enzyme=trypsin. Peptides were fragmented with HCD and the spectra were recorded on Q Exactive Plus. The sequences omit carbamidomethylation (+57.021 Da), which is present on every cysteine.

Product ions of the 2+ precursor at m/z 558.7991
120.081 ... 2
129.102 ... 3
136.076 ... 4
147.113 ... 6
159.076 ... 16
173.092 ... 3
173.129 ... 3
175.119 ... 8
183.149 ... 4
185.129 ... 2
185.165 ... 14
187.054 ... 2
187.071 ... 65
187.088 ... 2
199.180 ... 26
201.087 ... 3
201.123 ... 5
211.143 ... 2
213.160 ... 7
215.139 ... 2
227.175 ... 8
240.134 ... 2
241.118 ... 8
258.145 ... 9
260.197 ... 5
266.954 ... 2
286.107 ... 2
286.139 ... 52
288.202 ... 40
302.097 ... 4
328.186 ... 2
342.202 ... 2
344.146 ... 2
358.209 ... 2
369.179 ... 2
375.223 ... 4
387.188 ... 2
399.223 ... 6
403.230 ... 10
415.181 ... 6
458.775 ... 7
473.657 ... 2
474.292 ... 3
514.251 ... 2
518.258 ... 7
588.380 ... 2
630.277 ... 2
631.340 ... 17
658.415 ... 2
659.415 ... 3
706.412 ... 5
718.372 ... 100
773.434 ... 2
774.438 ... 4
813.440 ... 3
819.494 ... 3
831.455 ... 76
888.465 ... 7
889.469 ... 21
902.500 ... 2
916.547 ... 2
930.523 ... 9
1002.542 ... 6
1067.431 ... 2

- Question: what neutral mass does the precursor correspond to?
  With 1.00728 as the proton mass, (m/z − 1.00728) × 2 = 1115.584 Da.

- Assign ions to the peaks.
  175.119  y1
288.202  y2
403.230  y3
518.258  y4
631.340  y5
718.372  y6
831.455  y7
930.523  y8
187.071  b2
286.139  b3
399.223  b4
813.440  y7-18
159.076  a2
258.145  a3
173.129  int. IS-28
185.165  int. VI-28
201.123  int. IS
213.160  int. VI
344.146  int. LDD

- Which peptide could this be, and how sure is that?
  DAVISLDDLR
Posterior probability: 99%
Probable second peptide in the scan: LLDDALVDIK/2 at m/z 557.82, with y1 147.113, b2 227.175, y2 260.197, b3 342.202, y3 375.223, y4 474.292, y6 658.415, y7 773.434, y8 888.465